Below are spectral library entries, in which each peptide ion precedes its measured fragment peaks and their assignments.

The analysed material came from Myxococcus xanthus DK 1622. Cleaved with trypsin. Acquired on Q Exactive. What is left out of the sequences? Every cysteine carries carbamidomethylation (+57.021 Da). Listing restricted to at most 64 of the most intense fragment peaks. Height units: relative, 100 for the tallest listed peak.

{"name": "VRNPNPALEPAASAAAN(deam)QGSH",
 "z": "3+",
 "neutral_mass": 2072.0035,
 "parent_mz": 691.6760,
 "data": [[147.0766,6],[156.0768,26,"y1"],[169.0973,49,"internal PA"],[212.1028,9,"internal NP"],[240.1346,30,"internal PAA"],[243.1084,8,"y2"],[243.1339,9,"internal LE"],[252.1350,4],[260.1963,3],[268.6524,3],[282.1804,3,"internal PAL"],[291.1615,17,"b5 2+"],[300.1291,17,"y3"],[309.1539,13,"internal PNP"],[327.1660,10,"internal PAAS"],[339.6878,25,"b6 2+"],[351.1652,3],[352.6962,7],[361.2090,9],[366.6943,6,"b7-NH3 2+"],[370.2157,7,"b3"],[375.2066,26,"b7 2+"],[376.1520,3],[380.1941,7,"internal PNPA"],[398.2065,3,"internal PAASA"],[410.1754,7,"y4-H2O"],[411.1634,17,"y4-NH3"],[411.2244,11,"internal PALE"],[423.2339,3,"b8-NH3 2+"],[428.1890,13,"y4"],[431.7474,10,"b8 2+"],[469.2430,3,"internal PAASAA"],[496.2695,10,"b9 2+"],[532.7430,3,"y12-H2O 2+"],[541.7453,26,"y12 2+"],[543.2160,20,"y5"],[544.7971,6,"b10 2+"],[581.3162,39,"b5"],[587.2766,3],[607.3292,3],[614.2519,30,"y6"],[655.3036,3],[667.2819,3,"y7-H2O"],[685.2905,41,"y7"],[721.4087,4,"a7"],[749.4052,41,"b7"],[756.3259,20,"y8"],[825.3444,3,"y9-H2O"],[834.4943,14,"a8"],[842.3751,3],[843.3599,34,"y9"],[862.4887,40,"b8"],[914.3963,24,"y10"],[925.4061,3],[963.5350,23,"a9"],[967.4257,3,"y11-H2O"],[985.4288,14,"y11"],[986.4493,6],[991.5326,100,"b9"],[991.7343,4],[1064.4817,4,"y12-H2O"],[1082.4867,47,"y12"],[1159.6060,3],[1211.5394,3,"y13"]]}
Match probability: 99%

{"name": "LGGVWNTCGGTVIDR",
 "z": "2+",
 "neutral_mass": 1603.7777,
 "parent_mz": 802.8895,
 "data": [[120.0813,11],[129.1026,48],[136.0762,9],[147.1131,9],[159.0916,58,"imm. W"],[171.1131,19,"b2"],[175.1191,90,"y1"],[183.1136,11],[186.1239,13],[200.1396,22,"a3"],[212.1032,9],[214.1194,12,"internal GGV"],[215.1393,11],[217.0825,10],[228.1342,94,"b3"],[230.1136,5],[248.0705,5],[284.1042,11],[290.1456,31,"y2"],[299.1718,24],[299.2086,96,"a4"],[301.1285,17,"internal WN"],[327.2023,25,"b4"],[345.1408,9],[354.2157,8],[357.2496,42],[396.2271,8],[400.2002,13,"internal VWN"],[403.2293,23,"y3"],[417.2452,24],[428.1805,12],[446.1921,10],[468.2635,13],[485.2872,16,"a5"],[502.3000,13,"y4"],[504.3210,9],[513.2820,13,"b5"],[532.2733,9],[541.2625,10],[603.3207,14],[610.3057,10],[622.2820,8],[622.7769,9],[631.2836,22,"y11-NH3 2+"],[660.3718,15,"y6"],[717.3896,52,"y7"],[793.9843,23],[794.5001,16],[833.3875,22],[877.4188,79,"y8"],[891.5131,12],[932.4717,42],[933.4611,21],[978.4678,80,"y9"],[1018.5716,12],[1019.5666,22],[1045.5502,36],[1074.5084,13,"y10-H2O"],[1075.4772,21,"y10-NH3"],[1092.5094,100,"y10"],[1158.6433,10],[1259.6991,5],[1261.5662,17,"y11-NH3"],[1278.5905,90,"y11"]]}
Match probability: 90%

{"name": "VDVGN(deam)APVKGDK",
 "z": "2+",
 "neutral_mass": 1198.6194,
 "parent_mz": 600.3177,
 "data": [[84.0814,26,"imm. K-NH3"],[86.0972,15],[101.0713,7],[110.0717,21],[115.0870,5],[129.1025,59,"y1-H2O"],[130.0865,6,"y1-NH3"],[136.0754,4],[143.0819,3],[143.1179,5],[147.1131,20,"y1"],[157.0968,6,"internal VG"],[159.0767,5],[169.0971,31,"internal AP"],[169.1336,20,"internal PV-CO"],[175.1193,26],[186.5758,3],[187.1078,71,"a2"],[197.1283,11,"internal PV"],[209.1401,5],[215.1026,100,"b2"],[217.1365,12],[226.1191,4],[244.0925,7,"internal GN(deam)A"],[258.1089,4],[268.1682,5],[272.1238,21,"internal DVG"],[314.1691,4,"b3"],[319.1623,25,"y3"],[325.2234,23,"internal PVK"],[357.7107,4,"y7 2+"],[415.2251,4,"y8 2+"],[426.2446,4],[443.7356,15,"y9 2+"],[447.2546,24,"y4"],[493.2689,6,"y10 2+"],[497.2729,4,"internal PVKGD"],[550.2885,5],[550.7857,6,"y11 2+"],[551.2790,4],[568.3091,11],[643.3775,84,"y6"],[714.4148,58,"y7"],[730.3774,4],[740.3577,4],[826.4199,6],[829.4325,21],[844.4193,11],[868.4454,5,"y9-H2O"],[885.4724,13],[886.4637,84,"y9"],[955.4721,4],[985.5309,21,"y10"],[1100.5566,7,"y11"]]}
Match probability: 99%

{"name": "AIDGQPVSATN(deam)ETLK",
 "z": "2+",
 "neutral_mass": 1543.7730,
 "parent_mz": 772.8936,
 "data": [[129.1026,7,"y1-H2O"],[130.0864,2,"y1-NH3"],[136.0765,1],[147.1129,6,"y1"],[157.1337,49,"a2"],[169.0607,1],[169.1337,9,"internal PV-CO"],[172.0712,4],[173.0557,12,"internal DG"],[175.1192,3],[185.1286,29,"b2"],[185.1651,2],[186.0873,7,"internal GQ"],[187.0717,3],[190.0822,23],[197.1291,5,"internal PV"],[201.1239,2,"internal ID-CO"],[204.1347,3],[213.1599,2],[229.1174,2,"internal ID"],[256.0938,2],[257.1243,2],[260.1974,2,"y2"],[275.1707,2],[283.1041,10],[299.3676,1],[300.1551,20,"b3"],[301.1145,31,"internal DGQ"],[301.1496,2],[314.1358,2],[344.1552,2],[354.1389,2],[355.1960,2,"internal PVSA"],[356.1926,2],[357.1771,6,"b4"],[361.2445,7,"y3"],[369.1779,2],[372.1509,26],[374.2042,18],[397.2064,2],[440.2146,3],[457.2409,3,"a5"],[485.2364,7,"b5"],[490.2884,18,"y4"],[530.7847,6,"y10 2+"],[553.2612,2],[571.2760,2,"internal PVSATN(deam)"],[605.3149,9,"y5"],[700.3130,5],[706.3576,10,"y6"],[762.7546,2],[777.3993,8,"y7"],[810.3902,2],[818.1238,2],[864.4302,28,"y8"],[874.3826,3],[963.5055,6,"y9"],[1042.5382,7,"y10-H2O"],[1060.5531,100,"y10"],[1245.6152,3],[1360.6526,7,"y13"]]}
Match probability: 99%

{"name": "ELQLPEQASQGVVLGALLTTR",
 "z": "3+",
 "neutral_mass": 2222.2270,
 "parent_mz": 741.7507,
 "data": [[155.0815,9],[175.1189,15,"y1"],[183.1490,25],[197.1286,10],[211.1442,56],[215.1387,18,"a2"],[225.1236,9,"b2-H2O"],[227.1022,9],[229.1547,96],[231.1707,19],[242.1502,14,"internal LGA"],[243.1703,14],[245.1283,8],[256.1548,20],[257.1859,25],[284.1381,4],[284.1860,25],[292.1877,5],[302.1503,17],[324.2285,43],[353.1821,39,"b3-H2O"],[355.1607,15,"internal PEQ"],[371.1925,32,"b3"],[374.1722,21],[377.2148,11,"y3"],[381.2483,4],[399.2024,15],[406.2598,13],[408.1442,4],[415.2317,4],[426.2005,9,"internal PEQA"],[440.2771,18],[441.3070,100],[466.2662,4,"b4-H2O"],[481.2892,8],[484.2876,37],[490.3023,13,"y4"],[495.3066,80],[509.3221,10],[512.2854,34],[525.7906,4],[588.3760,10],[591.2918,4],[597.3768,30],[603.3818,16,"y5"],[607.3583,4],[625.3714,52],[634.2589,10],[652.2747,12],[674.4191,15,"y6"],[698.3068,11],[723.3137,11],[723.4568,8],[724.4572,10],[731.4406,85,"y7"],[797.3804,13],[838.4214,4],[844.5251,44,"y8"],[886.4366,12],[896.4444,10],[943.5925,33,"y9"],[1099.6868,10,"y11"],[1181.5782,10,"b11"],[1227.7440,5,"y12"]]}
Match probability: 99%